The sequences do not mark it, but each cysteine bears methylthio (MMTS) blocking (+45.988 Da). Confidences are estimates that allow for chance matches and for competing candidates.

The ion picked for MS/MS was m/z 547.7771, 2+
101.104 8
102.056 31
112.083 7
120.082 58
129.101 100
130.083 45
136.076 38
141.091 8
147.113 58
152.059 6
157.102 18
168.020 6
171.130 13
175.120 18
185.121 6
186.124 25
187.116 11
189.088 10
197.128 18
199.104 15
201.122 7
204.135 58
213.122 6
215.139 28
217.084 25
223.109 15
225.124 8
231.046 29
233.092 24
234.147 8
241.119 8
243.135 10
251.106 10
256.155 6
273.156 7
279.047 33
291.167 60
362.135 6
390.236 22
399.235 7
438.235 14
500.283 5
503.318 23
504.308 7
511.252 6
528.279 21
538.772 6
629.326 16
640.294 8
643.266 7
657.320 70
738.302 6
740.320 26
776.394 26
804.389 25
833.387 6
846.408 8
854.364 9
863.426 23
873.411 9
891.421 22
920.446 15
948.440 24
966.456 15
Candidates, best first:
* RELEEFSGK - 99%
Modifications: none; Elemental formula: C47H75N13O17; Calculated monoisotopic mass: 1093.5404 Da; Error: -0.7 ppm; Matched intensity: 54%; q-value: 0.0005; Precursor neutral mass: 1093.540 Da; Order not fixed by the main ion series: R1-L3
Fragment ions: 102.056 -> imm(E); 120.082 -> imm(F); 129.101 -> y1-H2O; 147.113 -> y1; 186.124 -> y2-H2O; 204.135 -> y2; 273.156 -> y3-H2O; 291.167 -> y3; 399.235 -> b3; 438.235 -> y4; 500.283 -> a4; 511.252 -> b4-NH3; 528.279 -> b4; 538.772 -> precursor-H2O(2+); 629.326 -> a5; 640.294 -> b5-NH3; 657.320 -> b5; 776.394 -> a6; 804.389 -> b6; 863.426 -> a7; 873.411 -> b7-H2O; 891.421 -> b7; 920.446 -> a8; 948.440 -> b8

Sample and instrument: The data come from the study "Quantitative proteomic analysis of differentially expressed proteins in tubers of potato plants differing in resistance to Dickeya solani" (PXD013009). The sample was sourced from Solanum tuberosum. The study compares tuber proteomes of potato cultivars and diploid Solanum hybrid clones that are highly resistant or susceptible to the soft-rot bacterium Dickeya solani. Tubers were wounded and inoculated with bacteria, mock-inoculated with water, or left intact, and sampled 8 hours later for label-free proteomics. The sample: material: tuber tissue. Protease: trypsin. Recorded on Q Exactive.